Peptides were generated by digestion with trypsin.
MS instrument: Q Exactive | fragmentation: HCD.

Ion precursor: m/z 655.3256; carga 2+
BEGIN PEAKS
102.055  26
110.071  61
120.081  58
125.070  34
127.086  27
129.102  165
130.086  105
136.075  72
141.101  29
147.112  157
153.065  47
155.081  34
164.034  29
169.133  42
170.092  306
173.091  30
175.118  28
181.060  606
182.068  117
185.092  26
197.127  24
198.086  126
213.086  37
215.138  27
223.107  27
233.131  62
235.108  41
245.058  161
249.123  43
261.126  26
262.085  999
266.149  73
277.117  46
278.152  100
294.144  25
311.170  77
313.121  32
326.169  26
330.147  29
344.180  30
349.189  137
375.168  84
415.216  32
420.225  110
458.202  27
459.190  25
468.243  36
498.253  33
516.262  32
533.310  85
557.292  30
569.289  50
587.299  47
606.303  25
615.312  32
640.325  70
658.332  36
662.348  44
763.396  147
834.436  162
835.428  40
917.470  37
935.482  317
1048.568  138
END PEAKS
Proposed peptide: NM(ox)ITATELAAMK 99%
Molecular formula: C54H96N14O19S2
Precursor mass error: -3.9 ppm
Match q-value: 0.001
Observed mass: 1308.637 Da
Order not fixed by the main ion series: N1-M2
Annotated peaks: {"147.112": "y1", "278.152": "y2", "349.189": "y3", "420.225": "y4", "533.310": "y5", "662.348": "y6", "763.396": "y7", "834.436": "y8", "935.482": "y9", "468.243": "y9++", "1048.568": "y10", "262.085": "b2", "375.168": "b3", "129.102": "y1-H2O", "130.086": "y1-NH3", "261.126": "y2-NH3", "917.470": "y9-H2O", "198.086": "b2-CH4SO", "245.058": "b2-NH3", "311.170": "b3-CH4SO", "458.202": "b4-H2O", "459.190": "b4-NH3", "155.081": "int(TA-H2O)", "173.091": "int(TA)", "197.127": "int(IT-H2O)", "215.138": "int(IT)", "326.169": "int(TEL-H2O)", "344.180": "int(TEL)", "415.216": "int(ATEL)", "102.055": "E immonium"}